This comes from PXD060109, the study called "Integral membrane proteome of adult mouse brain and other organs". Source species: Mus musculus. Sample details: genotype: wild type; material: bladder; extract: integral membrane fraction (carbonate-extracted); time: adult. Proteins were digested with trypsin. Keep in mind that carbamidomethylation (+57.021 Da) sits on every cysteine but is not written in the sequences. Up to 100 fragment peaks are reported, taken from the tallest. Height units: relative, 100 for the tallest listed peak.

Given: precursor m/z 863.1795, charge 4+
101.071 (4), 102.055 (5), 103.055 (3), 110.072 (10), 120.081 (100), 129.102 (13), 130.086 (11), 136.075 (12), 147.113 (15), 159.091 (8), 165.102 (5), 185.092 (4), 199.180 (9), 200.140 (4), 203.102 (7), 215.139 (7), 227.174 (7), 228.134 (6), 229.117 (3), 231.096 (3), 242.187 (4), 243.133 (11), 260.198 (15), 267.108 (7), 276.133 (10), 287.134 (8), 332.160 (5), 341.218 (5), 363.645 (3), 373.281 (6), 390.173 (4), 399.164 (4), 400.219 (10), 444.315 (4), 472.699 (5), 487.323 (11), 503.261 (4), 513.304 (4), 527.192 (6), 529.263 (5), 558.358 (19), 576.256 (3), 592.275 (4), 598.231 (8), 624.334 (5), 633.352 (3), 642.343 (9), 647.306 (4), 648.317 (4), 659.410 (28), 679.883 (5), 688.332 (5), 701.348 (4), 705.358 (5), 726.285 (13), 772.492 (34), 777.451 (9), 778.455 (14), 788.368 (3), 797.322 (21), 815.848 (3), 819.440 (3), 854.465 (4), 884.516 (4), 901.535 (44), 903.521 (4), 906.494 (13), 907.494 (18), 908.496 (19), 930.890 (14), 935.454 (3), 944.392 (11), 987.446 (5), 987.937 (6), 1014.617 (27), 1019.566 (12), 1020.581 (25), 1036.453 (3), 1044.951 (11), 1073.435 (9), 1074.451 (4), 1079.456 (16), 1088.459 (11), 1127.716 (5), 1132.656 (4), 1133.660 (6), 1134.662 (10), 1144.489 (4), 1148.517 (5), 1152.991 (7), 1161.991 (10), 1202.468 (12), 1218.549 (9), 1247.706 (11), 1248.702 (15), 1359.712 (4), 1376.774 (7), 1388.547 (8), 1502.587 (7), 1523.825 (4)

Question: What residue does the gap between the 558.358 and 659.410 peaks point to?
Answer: The distance between the peaks is 101.052, which fits the residue mass of threonine (T), 101.048.

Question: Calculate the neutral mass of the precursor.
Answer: Multiplying (m/z − 1.00728) by 4 gives a neutral mass of 3448.689 Da.

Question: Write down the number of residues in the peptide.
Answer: The peptide has 29 residues.

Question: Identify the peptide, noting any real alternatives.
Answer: HEEMAQAFEEWNKTELDSFLIEITANILK (99%)

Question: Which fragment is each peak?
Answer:
immonium Q: 101.071
immonium E: 102.055
immonium H: 110.072
immonium F: 120.081
y1-H2O: 129.102
y1-NH3: 130.086
y1: 147.113
immonium W: 159.091
int LI-CO: 199.180
int NI-CO: 200.140
int IT: 215.139
int LI: 227.174
int NI: 228.134
int LD: 229.117
int TE: 231.096
y2-H2O: 242.187
int EL: 243.133
y2: 260.198
b2: 267.108
int TAN: 287.134
int NIL: 341.218
b6^2: 363.645
y3: 373.281
b7^2: 399.164
int ITAN: 400.219
b8^2: 472.699
y4: 487.323
b4: 527.192
y5: 558.358
b5: 598.231
y6: 659.410
b6: 726.285
y7: 772.492
b7: 797.322
b13^2: 815.848
y8-NH3: 884.516
y8: 901.535
b15^2: 930.890
b8: 944.392
b16^2: 987.446
y9: 1014.617
b17-NH3^2: 1036.453
b17^2: 1044.951
b9: 1073.435
b18-H2O^2: 1079.456
b18^2: 1088.459
y10: 1127.716
b19-H2O^2: 1152.991
b19^2: 1161.991
b10: 1202.468
b20^2: 1218.549
b11: 1388.547
b12: 1502.587
Looks chimeric with: TTFQNLIEGFEALLK (2+, m/z 862.47): b2 203.102, y4 444.315, b5 592.275, b6 705.358, y7 777.451, y8 906.494, y10 1132.656